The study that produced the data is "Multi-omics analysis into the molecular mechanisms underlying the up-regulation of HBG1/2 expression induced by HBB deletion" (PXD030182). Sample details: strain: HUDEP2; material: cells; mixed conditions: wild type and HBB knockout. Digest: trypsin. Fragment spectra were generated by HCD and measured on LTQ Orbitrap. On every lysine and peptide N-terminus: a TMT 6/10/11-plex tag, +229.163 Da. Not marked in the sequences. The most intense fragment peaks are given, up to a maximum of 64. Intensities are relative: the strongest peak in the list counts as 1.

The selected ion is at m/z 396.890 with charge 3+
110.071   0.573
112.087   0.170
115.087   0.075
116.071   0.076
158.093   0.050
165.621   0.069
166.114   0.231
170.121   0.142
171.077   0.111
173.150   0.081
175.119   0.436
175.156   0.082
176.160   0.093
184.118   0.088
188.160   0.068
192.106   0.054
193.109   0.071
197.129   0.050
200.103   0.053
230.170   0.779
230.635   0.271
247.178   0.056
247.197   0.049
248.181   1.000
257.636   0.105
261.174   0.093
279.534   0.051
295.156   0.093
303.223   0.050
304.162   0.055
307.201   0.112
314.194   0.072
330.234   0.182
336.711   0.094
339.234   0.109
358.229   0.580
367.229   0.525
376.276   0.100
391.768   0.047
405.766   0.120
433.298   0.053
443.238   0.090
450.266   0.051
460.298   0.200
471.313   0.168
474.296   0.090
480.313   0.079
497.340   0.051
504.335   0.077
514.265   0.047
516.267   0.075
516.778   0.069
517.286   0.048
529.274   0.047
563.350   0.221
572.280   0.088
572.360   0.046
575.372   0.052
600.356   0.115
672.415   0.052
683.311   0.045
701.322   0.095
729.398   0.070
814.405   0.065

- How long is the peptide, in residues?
  It has 7 residues.

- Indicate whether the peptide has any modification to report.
  No, nothing to report.

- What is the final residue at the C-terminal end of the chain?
  R = arginine.

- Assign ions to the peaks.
  175.119	y1
166.114	y2^2+
230.635	y3^2+
295.156	y4^2+
358.229	b1
471.313	b2
600.356	b3
729.398	b4
158.093	y1-NH3
314.194	y2-NH3
443.238	y3-NH3
572.280	y4-NH3
701.322	y5-NH3
814.405	y6-NH3
330.234	a1
572.360	a3
112.087	R-NH3 immonium
230.170	intact tag

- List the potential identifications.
  QLEEERR [confident, 99%]

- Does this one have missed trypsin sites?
  1, located after R6.